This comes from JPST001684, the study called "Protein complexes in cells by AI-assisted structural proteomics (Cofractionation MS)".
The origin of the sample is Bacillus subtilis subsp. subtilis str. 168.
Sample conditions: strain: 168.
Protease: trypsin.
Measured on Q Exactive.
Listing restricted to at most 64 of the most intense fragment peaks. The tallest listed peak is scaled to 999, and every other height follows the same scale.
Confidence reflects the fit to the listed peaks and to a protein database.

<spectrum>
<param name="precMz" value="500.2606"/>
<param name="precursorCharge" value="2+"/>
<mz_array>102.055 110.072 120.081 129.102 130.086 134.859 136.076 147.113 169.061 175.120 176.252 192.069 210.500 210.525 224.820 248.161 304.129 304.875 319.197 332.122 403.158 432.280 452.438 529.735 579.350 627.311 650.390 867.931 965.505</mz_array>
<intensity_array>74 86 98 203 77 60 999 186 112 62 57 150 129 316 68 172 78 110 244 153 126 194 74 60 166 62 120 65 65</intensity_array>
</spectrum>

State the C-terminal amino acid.
It is lysine (K).

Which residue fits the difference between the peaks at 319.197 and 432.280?
A residue mass of 113.084, that of leucine or isoleucine (L/I), matches the observed gap of 113.083.

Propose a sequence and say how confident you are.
{"EGYAFIATK": "99%"}

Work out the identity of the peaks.
  147.113 y1
  248.161 y2
  319.197 y3
  432.280 y4
  579.350 y5
  650.390 y6
  129.102 y1-H2O
  130.086 y1-NH3
  169.061 b2-H2O
  332.122 b3-H2O
  403.158 b4-H2O
  102.055 a1
  120.081 F immonium
  136.076 Y immonium

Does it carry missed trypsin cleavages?
Count: 0.

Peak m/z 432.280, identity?
The peak at m/z 432.280 is assigned to y4, which represents the last 4 residues (IATK), charge 1+.

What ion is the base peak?
That peak, m/z 136.076, is Y immonium: the immonium ion of tyrosine.